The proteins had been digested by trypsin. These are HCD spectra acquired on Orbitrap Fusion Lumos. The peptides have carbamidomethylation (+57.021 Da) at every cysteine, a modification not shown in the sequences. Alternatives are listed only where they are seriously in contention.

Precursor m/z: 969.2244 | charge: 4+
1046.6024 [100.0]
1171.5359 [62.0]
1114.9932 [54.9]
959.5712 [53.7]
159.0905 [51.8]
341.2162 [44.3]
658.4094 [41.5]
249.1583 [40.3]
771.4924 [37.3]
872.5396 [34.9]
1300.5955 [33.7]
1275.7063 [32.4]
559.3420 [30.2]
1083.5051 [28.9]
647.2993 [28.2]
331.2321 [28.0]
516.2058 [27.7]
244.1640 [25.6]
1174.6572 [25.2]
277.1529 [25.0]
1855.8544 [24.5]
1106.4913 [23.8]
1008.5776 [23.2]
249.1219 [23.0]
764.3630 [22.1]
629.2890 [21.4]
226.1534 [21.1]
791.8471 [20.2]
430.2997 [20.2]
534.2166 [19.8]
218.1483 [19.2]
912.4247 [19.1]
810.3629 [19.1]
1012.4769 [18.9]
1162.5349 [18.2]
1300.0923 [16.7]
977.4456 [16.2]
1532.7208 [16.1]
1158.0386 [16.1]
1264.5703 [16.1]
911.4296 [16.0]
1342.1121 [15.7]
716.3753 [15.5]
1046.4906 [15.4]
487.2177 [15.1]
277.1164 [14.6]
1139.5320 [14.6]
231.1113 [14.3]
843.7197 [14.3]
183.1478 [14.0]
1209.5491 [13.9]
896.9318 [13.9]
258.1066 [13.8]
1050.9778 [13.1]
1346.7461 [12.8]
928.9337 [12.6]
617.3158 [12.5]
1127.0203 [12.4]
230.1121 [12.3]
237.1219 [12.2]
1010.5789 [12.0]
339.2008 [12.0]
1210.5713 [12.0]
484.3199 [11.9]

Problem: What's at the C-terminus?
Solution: Residue: lysine (K).

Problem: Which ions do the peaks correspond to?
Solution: {"218.1483": "y2 +AK", "331.2321": "y3 +L", "430.2997": "y4 +V", "559.3420": "y5 +E", "658.4094": "y6 +V", "771.4924": "y7 +L", "872.5396": "y8 +T", "959.5712": "y9 +S", "1046.6024": "y10 +S", "1174.6572": "y11 +Q", "1275.7063": "y12 +T", "1346.7461": "y13 +A", "277.1164": "b2 +EF", "534.2166": "b4 +EQ", "647.2993": "b5 +I", "810.3629": "b6 +Y", "1855.8544": "b15", "1114.9932": "b18 2+ +PM(ox)E", "1171.5359": "b19 2+ +I", "1264.5703": "b20 2+ +W", "1300.0923": "b21 2+ +A", "516.2058": "b4-H2O", "629.2890": "b5-H2O", "1106.4913": "b18-NH3 2+", "1162.5349": "b19-H2O 2+", "1342.1121": "b22-NH3 2+", "249.1219": "a2", "226.1534": "internal PK", "230.1121": "internal TQ", "249.1583": "internal IY-CO", "258.1066": "internal EQ", "277.1529": "internal IY", "487.2177": "internal PM(ox)EI", "159.0905": "imm. W", "1300.5955": "b21 2+ M+1"}

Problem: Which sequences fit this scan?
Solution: EFEQIYPKPGWVEHDPM(ox)EIWATQSSTLVEVLAK - confident, 98%

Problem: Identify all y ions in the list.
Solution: y2, y3, y4, y5, y6, y7, y8, y9, y10, y11, y12 and y13.

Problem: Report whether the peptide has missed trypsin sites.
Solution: There are none.

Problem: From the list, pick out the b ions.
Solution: b2, b4, b5, b6, b15, b18, b19, b20 and b21.